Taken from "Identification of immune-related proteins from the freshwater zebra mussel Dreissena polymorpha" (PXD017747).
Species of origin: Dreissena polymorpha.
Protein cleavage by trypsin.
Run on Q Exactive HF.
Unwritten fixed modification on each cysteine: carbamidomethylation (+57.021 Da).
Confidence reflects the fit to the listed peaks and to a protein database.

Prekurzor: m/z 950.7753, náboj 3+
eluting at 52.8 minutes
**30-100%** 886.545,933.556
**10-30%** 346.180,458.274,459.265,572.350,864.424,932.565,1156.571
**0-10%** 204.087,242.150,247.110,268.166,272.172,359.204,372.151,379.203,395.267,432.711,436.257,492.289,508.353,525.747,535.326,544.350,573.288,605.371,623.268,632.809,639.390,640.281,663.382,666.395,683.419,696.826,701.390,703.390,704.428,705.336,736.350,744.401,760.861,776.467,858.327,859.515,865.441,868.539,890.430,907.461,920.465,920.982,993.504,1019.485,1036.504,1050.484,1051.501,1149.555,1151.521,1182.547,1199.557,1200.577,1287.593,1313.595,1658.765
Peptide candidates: {"IQHGYHQWVNEQMYEYK(+43.01)DVSPR": "90%"}
Mods: carbamylation on K17; Elemental formula: C127H180N36O38S; Error: +2.1 ppm; Explained intensity: 30%; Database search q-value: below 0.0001; Protein's organism: Dreissena polymorpha; Measured neutral mass: 2849.304 Da; Residues the ladder does not order: I1-Q2, G4-H6, N10-E11, P21-R22
Annotated peaks: 272.172 -> y2, 359.204 -> y3, 458.274 -> y4, 573.288 -> y5, 744.401 -> y6, 907.461 -> y7, 1036.504 -> y8, 1199.557 -> y9, 242.150 -> b2, 379.203 -> b3, 736.350 -> b6, 864.424 -> b7, 432.711 -> b7 2+, 1050.484 -> b8, 525.747 -> b8 2+, 1149.555 -> b9, 696.826 -> b11 2+, 760.861 -> b12 2+, 890.430 -> y7-NH3, 1019.485 -> y8-NH3, 1182.547 -> y9-NH3, 1313.595 -> y10-NH3, 372.151 -> int. NEQ